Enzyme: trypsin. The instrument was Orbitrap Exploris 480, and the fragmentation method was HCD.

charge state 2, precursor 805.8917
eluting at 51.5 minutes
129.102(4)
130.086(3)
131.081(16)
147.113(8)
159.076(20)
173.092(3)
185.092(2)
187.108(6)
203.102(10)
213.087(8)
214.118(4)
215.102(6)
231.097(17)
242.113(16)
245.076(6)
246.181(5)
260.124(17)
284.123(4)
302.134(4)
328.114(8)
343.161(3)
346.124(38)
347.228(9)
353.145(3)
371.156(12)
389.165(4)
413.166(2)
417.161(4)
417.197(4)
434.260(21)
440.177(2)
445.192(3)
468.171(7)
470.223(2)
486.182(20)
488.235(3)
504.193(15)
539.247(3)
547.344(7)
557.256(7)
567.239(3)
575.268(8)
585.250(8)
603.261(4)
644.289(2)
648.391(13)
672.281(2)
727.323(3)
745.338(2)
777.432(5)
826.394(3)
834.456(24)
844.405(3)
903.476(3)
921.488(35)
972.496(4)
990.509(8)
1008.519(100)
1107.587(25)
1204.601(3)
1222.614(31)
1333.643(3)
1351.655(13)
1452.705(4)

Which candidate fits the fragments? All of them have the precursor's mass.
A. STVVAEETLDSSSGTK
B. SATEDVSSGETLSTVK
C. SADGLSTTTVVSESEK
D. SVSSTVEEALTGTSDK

B
Per candidate, the matched b and y ions number 1 for A, 19 for B, 3 for C and 2 for D.

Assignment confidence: 0.99
Identified fragments:
ion	m/z
y(1)-18	129.102
y(1)-17	130.086
a(2)	131.081
y(1)	147.113
b(2)	159.076
int. AT	173.092
int. VS	187.108
int. TE-28	203.102
int. TE-18	213.087
int. DV	215.102
int. TE	231.097
b(3)-18	242.113
int. ED	245.076
y(2)	246.181
b(3)	260.124
int. ATE-18	284.123
int. ATE	302.134
int. TED-18	328.114
int. TED	346.124
y(3)	347.228
b(4)-18	371.156
b(4)	389.165
int. ATED	417.161
y(4)	434.260
int. TEDV	445.192
b(5)-18	486.182
b(5)	504.193
y(5)	547.344
a(6)	575.268
b(6)-18	585.250
b(6)	603.261
y(6)	648.391
b(7)-18	672.281
y(7)	777.432
y(8)	834.456
y(9)-18	903.476
y(9)	921.488
y(10)-18	990.509
y(10)	1008.519
y(11)	1107.587
y(12)-18	1204.601
y(12)	1222.614
y(13)-18	1333.643
y(13)	1351.655
y(14)	1452.705